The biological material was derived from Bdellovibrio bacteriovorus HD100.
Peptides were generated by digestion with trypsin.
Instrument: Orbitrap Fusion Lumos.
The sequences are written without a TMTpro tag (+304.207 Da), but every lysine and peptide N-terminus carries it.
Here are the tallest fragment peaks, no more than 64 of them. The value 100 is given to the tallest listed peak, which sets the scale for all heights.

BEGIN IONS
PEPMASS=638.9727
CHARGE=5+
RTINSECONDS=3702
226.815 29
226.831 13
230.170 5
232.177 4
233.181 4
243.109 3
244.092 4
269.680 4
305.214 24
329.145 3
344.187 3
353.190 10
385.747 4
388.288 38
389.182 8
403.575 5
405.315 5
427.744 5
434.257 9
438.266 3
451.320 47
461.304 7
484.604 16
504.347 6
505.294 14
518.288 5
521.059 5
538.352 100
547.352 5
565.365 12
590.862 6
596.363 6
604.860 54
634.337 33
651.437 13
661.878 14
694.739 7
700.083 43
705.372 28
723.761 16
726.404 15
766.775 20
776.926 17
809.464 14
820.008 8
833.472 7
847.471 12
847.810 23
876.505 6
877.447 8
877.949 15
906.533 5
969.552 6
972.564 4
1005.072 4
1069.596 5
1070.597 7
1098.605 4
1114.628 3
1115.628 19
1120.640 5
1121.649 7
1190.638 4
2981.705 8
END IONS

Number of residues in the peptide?
A total of 18 residues.

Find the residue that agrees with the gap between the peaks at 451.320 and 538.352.
The match is serine (S): gap 87.032, residue mass 87.032.

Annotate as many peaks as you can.
451.320 (y1), 538.352 (y2), 269.680 (y2^2), 651.437 (y3), 820.008 (y9^2), 434.257 (b1), 505.294 (b2), 634.337 (b3), 705.372 (b4), 604.860 (b6^2), 661.878 (b7^2), 726.404 (b8^2), 776.926 (b9^2), 833.472 (b10^2), 700.083 (b11^3), 723.761 (b12^3), 766.775 (b13^3), 809.464 (b14^3), 847.471 (b15^3), 876.505 (y5-NH3), 438.266 (y5-H2O^2), 243.109 (int(QN)), 244.092 (int(NE)), 329.145 (int(AEQ)), 504.347 (int(AK)), 547.352 (int(KN)), 305.214 (cleaved tag), 847.810 (b15^3+i)

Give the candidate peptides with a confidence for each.
1. EAEAAKNETLKAEQNLSK (prob. 99%)

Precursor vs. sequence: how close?
The calculated m/z is 638.9743, so the error is -2.5 ppm.

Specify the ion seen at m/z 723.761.
It is b12^3 at m/z 723.761: the first 12 residues (EAEAAKNETLKA), charge 3+.

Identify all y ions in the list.
y1, y2, y3 and y9.